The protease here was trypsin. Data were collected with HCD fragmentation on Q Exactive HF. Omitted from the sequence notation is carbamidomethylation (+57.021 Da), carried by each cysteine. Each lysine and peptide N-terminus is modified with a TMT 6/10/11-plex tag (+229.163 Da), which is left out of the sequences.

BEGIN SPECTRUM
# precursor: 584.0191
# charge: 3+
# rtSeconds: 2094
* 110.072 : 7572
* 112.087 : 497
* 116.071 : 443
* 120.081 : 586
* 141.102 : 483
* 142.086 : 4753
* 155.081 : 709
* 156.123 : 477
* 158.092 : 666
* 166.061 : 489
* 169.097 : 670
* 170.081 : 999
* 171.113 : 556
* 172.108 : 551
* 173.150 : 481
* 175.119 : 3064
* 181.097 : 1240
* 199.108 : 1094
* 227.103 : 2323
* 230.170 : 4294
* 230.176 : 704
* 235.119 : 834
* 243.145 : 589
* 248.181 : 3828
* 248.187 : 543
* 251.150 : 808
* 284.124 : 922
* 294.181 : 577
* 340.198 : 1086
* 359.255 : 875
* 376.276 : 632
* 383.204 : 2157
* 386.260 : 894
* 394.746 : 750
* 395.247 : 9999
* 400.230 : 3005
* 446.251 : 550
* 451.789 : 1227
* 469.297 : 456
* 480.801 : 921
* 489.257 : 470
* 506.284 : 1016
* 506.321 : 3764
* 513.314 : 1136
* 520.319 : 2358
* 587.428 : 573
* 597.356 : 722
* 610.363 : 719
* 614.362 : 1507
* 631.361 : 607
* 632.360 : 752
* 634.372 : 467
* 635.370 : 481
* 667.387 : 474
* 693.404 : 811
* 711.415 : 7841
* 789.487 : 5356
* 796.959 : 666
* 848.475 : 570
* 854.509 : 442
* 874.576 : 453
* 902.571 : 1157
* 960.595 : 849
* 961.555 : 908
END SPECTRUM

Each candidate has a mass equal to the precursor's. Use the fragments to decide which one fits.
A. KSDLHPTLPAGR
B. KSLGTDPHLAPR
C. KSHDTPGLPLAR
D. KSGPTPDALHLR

A, i.e. KSDLHPTLPAGR. The counts of b and y ions that match are 13 for A, 3 for B, 2 for C and 2 for D.

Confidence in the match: 99%
Fragment ions:
mz,ion
175.119,y1+
400.230,y4+
513.314,y5+
614.362,y6+
711.415,y7+
848.475,y8+
961.555,y9+
587.428,b1+
789.487,b3+
395.247,b3++
902.571,b4+
451.789,b4++
520.319,b5++
158.092,y1-NH3+
383.204,y4-NH3+
693.404,y7-H2O+
610.363,b7-H2O++
874.576,a4+
141.102,PA-CO internal
169.097,PA internal
171.113,PT-CO internal
181.097,PT-H2O internal
199.108,PT internal
235.119,HP internal
251.150,LH internal
110.072,Imm-H
112.087,Imm-R-NH3
230.170,whole tag